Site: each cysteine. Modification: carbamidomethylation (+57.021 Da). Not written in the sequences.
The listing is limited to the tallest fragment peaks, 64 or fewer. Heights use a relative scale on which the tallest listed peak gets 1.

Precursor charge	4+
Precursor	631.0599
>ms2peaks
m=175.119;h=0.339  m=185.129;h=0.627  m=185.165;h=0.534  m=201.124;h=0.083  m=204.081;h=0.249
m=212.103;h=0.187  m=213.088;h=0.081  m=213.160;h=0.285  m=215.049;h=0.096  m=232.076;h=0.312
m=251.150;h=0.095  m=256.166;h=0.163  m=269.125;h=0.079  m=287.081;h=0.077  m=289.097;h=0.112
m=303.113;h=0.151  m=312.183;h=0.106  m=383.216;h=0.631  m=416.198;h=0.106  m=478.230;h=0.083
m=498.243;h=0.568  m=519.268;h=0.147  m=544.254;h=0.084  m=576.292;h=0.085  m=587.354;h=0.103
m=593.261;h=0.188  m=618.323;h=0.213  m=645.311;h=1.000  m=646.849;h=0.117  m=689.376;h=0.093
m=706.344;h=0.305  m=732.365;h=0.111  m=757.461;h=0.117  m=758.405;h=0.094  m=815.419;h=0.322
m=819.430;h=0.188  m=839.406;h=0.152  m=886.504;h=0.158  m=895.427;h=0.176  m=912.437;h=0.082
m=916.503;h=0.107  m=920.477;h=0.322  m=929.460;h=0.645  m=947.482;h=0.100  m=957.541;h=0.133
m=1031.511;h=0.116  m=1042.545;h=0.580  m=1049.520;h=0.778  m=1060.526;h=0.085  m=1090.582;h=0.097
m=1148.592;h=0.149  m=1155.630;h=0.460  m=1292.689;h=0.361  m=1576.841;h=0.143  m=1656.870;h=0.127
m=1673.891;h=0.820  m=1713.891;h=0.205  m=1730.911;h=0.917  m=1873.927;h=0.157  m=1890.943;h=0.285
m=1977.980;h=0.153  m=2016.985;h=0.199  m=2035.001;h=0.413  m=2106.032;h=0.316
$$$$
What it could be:
* LAACAGSCGPGNLHLINGLFDAHR [confident]
Molecular formula: C107H169N35O32S2
Share of listed intensity explained: 68%
Protein's organism: Streptomyces rimosus
Residues the ladder does not order: L1-A2, G11-L13, G18-L19, A22-H23
What each peak is: [(175.12, "y1"), (185.13, "b2"), (204.08, "AC-28 internal"), (212.10, "GPG internal"), (232.08, "AC internal"), (251.15, "LH internal"), (256.17, "b3"), (269.13, "PGN internal"), (289.10, "CAG internal"), (303.11, "AAC internal"), (383.22, "y3"), (416.20, "b4"), (498.24, "y4"), (519.27, "PGNLH internal"), (544.25, "b6"), (645.31, "y5"), (646.85, "y11^2"), (815.42, "y7"), (912.44, "y8-17"), (929.46, "y8"), (1042.55, "y9"), (1155.63, "y10"), (1292.69, "y11"), (1576.84, "y14"), (1656.87, "y15-17"), (1673.89, "y15"), (1713.89, "y16-17"), (1730.91, "y16"), (1873.93, "y17-17"), (1890.94, "y17"), (1977.98, "y18"), (2016.99, "y19-18"), (2035.00, "y19"), (2106.03, "y20")]

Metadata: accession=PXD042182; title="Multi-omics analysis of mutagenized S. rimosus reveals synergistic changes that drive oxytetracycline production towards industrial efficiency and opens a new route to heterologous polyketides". This one is from Streptomyces rimosus subsp. rimosus. Sample conditions: material: cells. Enzymatic digestion was performed using trypsin. MS instrument: Q Exactive HF. The software merged each recognised isotope cluster into one peak at charge 1.